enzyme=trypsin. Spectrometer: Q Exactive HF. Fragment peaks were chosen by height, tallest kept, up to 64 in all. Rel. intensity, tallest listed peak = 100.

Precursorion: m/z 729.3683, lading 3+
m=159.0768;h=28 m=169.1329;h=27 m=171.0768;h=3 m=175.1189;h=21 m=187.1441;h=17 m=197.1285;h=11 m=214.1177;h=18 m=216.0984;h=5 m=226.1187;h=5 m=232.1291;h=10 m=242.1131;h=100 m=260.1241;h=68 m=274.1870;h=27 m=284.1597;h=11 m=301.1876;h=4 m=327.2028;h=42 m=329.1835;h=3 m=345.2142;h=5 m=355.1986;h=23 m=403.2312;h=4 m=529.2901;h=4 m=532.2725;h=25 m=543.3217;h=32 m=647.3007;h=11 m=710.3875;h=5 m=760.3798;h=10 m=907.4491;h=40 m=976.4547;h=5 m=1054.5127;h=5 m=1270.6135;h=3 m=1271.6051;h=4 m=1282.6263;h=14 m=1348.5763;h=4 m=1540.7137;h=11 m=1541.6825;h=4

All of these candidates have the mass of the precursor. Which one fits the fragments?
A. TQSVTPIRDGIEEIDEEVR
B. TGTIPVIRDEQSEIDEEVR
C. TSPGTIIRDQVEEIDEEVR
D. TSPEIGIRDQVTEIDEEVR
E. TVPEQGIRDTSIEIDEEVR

B (TGTIPVIRDEQSEIDEEVR).

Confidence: 99%
Marked peaks: {"242.1131": "b3-H2O", "260.1241": "b3", "907.4491": "y15^2", "159.0768": "b2", "274.1870": "y2", "169.1329": "int PV-CO", "532.2725": "y4", "355.1986": "b4-H2O", "175.1189": "y1", "197.1285": "int PV", "647.3007": "y5", "232.1291": "a3", "760.3798": "y6", "710.3875": "int PVIRDE", "216.0984": "int QS", "976.4547": "y8", "403.2312": "y3", "1348.5763": "y11"}